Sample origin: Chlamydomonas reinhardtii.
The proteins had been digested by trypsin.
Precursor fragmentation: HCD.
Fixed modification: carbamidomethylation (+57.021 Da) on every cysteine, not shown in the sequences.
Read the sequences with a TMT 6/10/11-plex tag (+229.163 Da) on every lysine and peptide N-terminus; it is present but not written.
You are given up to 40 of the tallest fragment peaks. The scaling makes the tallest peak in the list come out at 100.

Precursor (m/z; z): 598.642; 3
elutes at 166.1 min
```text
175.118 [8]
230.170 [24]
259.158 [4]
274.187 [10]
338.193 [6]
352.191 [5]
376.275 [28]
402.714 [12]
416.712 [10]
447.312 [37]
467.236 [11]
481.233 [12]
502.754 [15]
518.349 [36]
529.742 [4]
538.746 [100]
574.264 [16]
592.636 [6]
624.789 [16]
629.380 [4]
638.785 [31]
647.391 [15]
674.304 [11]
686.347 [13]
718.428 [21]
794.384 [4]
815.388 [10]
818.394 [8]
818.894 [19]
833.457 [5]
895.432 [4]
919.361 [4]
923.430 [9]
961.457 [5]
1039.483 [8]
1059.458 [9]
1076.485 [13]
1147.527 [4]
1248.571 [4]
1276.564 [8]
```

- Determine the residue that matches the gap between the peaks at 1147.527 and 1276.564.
  The residue matching the gap of 129.037 is glutamate (E), residue mass 129.043.

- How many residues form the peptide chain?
  It contains 12 residues.

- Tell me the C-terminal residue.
  K (lysine).

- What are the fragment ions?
  376.275 y1 | 447.312 y2 | 518.349 y3 | 647.391 y4 | 718.428 y5 | 833.457 y6 | 259.158 b2(2+) | 352.191 b4(2+) | 416.712 b5(2+) | 961.457 b6 | 481.233 b6(2+) | 1076.485 b7 | 538.746 b7(2+) | 1147.527 b8 | 574.264 b8(2+) | 1276.564 b9 | 638.785 b9(2+) | 674.304 b10(2+) | 629.380 y4-18 | 686.347 b4-17 | 815.388 b5-17 | 1059.458 b7-17 | 529.742 b7-18(2+) | 1248.571 a9 | 592.636 precursor-18(3+) | 230.170 whole tag

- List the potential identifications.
  MRGEEEDAEAAK
ID confidence: 99%

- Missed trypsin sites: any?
  Yes: after R2 (1 in all).

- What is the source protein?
  Uncharacterized protein (CHLRE_11g482001v5, A0A2K3D8S7), residues 134 to 145.

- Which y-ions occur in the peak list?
  y1, y2, y3, y4, y5 and y6.

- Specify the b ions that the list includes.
  b2, b4, b5, b6, b7, b8, b9 and b10.